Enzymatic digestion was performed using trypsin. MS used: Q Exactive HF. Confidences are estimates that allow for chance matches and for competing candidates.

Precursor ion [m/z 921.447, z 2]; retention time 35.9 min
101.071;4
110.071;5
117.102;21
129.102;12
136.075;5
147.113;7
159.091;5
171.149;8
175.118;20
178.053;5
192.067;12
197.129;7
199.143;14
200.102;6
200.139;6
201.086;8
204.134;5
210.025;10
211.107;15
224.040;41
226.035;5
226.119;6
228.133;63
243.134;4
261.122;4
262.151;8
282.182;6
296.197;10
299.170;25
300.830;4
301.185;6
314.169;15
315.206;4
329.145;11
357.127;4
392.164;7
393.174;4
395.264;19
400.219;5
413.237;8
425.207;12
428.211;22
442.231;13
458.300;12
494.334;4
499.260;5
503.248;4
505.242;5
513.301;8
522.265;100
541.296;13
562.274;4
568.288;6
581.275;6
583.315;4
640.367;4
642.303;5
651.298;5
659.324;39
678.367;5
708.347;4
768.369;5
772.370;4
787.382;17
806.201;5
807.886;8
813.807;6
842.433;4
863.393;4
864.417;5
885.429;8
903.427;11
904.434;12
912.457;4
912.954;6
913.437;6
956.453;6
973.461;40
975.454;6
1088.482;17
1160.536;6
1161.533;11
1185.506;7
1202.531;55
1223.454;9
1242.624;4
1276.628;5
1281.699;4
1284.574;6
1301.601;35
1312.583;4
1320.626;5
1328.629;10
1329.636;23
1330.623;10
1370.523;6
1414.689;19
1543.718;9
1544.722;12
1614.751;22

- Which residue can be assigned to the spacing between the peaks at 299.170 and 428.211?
  Taking the difference yields 129.041, in agreement with glutamate (E), residue mass 129.043.

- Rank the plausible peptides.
  VQAELVNDWQHPYSR, probability 99%

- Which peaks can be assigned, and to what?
  522.265 (y(4)), 228.133 (b(2)), 1202.531 (y(9)), 973.461 (y(7)), 659.324 (y(5)), 1301.601 (y(10)), 299.170 (b(3)), 1614.751 (y(13)), 428.211 (b(4)), 175.118 (y(1)), 1414.689 (y(11)), 1088.482 (y(8)), 787.382 (y(6)), 211.107 (b(2)-NH3), 314.169 (int AEL), 442.231 (int QAEL), 541.296 (b(5)), 425.207 (y(3)), 1544.722 (y(12) iso1), 329.145 (int QAE), 1543.718 (y(12)), 201.086 (int AE), 807.886 (y(13)++), 513.301 (a(5)), 262.151 (y(2)), 413.237 (int AELV), 1185.506 (y(9)-NH3), 912.954 (p-H2O++ iso1), 1284.574 (y(10)-NH3), 200.139 (a(2)), 200.102 (int QA), 136.075 (Imm-Y), 159.091 (Imm-W), 642.303 (y(5)-NH3), 505.242 (y(4)-NH3), 110.071 (Imm-H), 651.298 (y(10)++), 400.219 (a(4)), 1320.626 (b(11)), 912.457 (p-H2O++), 261.122 (int PY), 243.134 (int EL), 863.393 (y(14)-NH3++), 640.367 (b(6)), 772.370 (y(12)++), 101.071 (Imm-Q)

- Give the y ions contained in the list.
  y1, y2, y3, y4, y5, y6, y7, y8, y9, y10, y11, y12 and y13.

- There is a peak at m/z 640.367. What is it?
  m/z 640.367 corresponds to b(6), i.e. the first 6 residues (VQAELV), charge 1+.

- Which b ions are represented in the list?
  b2, b3, b4, b5, b6 and b11.